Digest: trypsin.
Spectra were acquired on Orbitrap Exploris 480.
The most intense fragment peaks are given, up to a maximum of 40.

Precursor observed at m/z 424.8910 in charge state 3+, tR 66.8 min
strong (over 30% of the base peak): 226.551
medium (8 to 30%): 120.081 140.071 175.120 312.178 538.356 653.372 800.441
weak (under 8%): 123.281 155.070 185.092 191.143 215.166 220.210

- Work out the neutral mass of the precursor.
  Result 1271.651 Da; calc: (m/z − 1.00728) × 3.

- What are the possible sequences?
  ETEIFDLIHR
ID confidence: 0.99

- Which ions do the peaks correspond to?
  175.120 (y1), 312.178 (y2), 653.372 (y5), 800.441 (y6), 120.081 (imm. F)

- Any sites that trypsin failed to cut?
  None.

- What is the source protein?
  Xylanolytic transcriptional activator regulatory domain-containing protein (FOMPIDRAFT_63796, S8DK21, Fomitopsis schrenkii), residues 582 to 591.

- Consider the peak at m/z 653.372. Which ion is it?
  m/z 653.372 is y5: the last 5 residues (DLIHR), charge 1+.